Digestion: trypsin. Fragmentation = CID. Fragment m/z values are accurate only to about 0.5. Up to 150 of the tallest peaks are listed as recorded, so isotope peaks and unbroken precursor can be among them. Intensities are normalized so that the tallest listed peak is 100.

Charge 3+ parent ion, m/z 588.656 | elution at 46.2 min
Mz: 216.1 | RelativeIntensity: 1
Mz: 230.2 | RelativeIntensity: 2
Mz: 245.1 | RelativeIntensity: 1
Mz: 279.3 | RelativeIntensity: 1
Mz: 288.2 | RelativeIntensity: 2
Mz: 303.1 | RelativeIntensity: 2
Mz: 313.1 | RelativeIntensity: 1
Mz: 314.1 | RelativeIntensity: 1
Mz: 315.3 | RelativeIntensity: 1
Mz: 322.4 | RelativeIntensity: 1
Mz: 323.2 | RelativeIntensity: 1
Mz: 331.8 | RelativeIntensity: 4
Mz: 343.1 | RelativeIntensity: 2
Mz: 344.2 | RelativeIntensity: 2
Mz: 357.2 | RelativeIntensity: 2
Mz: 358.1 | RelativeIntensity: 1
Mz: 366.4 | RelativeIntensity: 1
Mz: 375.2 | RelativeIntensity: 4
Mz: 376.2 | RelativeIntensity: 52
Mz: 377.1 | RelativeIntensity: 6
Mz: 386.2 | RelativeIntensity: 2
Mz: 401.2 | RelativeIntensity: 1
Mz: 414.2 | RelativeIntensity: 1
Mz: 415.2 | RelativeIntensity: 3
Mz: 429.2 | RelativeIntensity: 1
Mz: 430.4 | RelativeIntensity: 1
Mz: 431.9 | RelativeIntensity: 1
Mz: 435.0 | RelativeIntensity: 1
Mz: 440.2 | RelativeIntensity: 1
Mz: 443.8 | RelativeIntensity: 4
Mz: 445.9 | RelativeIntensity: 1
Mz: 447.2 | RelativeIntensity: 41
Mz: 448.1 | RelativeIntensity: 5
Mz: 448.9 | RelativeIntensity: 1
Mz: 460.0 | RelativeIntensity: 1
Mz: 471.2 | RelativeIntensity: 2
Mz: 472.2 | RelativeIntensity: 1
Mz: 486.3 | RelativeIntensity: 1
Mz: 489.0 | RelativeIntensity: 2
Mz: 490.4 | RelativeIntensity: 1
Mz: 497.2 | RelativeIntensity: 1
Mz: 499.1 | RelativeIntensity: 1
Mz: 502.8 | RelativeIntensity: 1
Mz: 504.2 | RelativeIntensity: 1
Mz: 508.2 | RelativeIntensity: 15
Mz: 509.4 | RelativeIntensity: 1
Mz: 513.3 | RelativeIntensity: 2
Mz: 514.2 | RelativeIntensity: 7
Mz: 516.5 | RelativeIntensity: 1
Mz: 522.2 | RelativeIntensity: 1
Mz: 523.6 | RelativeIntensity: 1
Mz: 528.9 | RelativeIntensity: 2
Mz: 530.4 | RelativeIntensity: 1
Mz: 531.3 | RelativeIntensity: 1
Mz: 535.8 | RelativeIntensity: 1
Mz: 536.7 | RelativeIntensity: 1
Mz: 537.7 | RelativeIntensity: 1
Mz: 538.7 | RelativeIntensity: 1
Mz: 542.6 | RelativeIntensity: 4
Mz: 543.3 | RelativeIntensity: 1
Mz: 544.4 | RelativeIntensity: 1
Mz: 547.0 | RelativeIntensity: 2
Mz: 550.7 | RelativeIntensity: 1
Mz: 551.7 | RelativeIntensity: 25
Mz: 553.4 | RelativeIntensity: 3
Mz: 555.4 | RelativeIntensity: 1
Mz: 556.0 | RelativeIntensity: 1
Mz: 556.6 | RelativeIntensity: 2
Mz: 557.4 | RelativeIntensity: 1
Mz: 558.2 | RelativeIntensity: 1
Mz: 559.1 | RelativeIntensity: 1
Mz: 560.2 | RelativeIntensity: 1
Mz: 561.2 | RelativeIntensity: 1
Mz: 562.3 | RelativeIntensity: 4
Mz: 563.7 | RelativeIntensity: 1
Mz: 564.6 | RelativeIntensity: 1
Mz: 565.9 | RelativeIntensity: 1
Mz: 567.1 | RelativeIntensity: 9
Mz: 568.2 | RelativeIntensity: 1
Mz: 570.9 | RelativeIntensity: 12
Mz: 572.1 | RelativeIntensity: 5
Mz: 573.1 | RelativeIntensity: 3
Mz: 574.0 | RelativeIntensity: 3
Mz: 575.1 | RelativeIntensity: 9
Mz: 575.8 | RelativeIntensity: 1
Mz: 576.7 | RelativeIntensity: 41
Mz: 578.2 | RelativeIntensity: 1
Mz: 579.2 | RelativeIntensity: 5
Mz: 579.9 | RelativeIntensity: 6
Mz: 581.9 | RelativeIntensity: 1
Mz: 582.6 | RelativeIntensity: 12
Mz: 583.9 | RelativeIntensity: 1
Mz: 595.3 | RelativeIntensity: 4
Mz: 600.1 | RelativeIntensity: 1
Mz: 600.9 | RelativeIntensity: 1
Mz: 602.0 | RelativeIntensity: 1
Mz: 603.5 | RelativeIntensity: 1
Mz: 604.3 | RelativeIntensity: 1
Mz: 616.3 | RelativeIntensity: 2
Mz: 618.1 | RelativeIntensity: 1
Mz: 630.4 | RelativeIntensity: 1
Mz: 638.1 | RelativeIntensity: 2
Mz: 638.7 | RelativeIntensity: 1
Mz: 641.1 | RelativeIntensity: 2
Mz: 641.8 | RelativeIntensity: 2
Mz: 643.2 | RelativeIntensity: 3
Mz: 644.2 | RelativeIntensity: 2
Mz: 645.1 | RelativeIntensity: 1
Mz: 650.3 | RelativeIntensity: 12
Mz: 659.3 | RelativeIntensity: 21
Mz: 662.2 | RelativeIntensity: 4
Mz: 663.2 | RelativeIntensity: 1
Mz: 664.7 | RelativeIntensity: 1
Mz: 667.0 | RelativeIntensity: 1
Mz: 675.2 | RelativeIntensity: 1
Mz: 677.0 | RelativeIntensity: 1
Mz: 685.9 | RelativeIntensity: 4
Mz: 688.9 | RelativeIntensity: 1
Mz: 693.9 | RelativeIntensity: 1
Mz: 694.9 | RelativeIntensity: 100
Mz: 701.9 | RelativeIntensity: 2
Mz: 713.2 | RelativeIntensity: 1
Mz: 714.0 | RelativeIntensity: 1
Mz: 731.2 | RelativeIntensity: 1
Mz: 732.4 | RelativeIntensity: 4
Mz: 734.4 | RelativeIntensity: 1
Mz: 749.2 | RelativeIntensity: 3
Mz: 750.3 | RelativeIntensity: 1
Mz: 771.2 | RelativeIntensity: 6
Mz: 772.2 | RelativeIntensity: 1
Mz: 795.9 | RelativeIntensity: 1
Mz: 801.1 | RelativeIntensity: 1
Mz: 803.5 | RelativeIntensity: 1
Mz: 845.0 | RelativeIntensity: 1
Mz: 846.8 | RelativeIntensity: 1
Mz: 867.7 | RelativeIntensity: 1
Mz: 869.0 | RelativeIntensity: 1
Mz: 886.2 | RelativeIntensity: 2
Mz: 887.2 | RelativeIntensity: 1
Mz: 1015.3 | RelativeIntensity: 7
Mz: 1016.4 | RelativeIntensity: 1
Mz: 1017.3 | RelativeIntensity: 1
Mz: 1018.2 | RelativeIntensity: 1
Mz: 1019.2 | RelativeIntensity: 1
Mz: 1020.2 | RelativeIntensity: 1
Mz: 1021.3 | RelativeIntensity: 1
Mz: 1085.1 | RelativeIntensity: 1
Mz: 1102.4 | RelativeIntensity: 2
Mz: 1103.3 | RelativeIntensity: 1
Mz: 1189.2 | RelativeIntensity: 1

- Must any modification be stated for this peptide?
  Yes, this peptide has a TMT 6/10/11-plex tag on the N-terminus and a TMT 6/10/11-plex tag on K13.

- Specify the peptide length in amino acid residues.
  The peptide is 13 residues long.

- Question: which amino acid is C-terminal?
  The residue is lysine (K).

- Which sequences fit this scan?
  [TMT6plex]-GALTAQDESSQAK[TMT6plex]
Reliability: firm

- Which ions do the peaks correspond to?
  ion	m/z
y1+	376.2
y2+	447.2
y3+	575.1
y3++	288.2
y4+	662.2
y5+	749.2
y5++	375.2
b3+	471.2
b5+	643.2
b6+	771.2
b7+	886.2
b8+	1015.3
b8++	508.2
b9++	551.7
b10++	595.3
b11++	659.3
b12++	694.9
b9-H2O++	542.6
b11-H2O++	650.3
precursor-H2O+++	582.6
y2+ 13C	448.1
b3+ 13C	472.2
y4+ 13C	663.2
y5+ 13C	750.3
b6+ 13C	772.2
b7+ 13C	887.2
b8+ 13C	1016.4

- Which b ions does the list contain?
  b3, b5, b6, b7, b8, b9, b10, b11 and b12.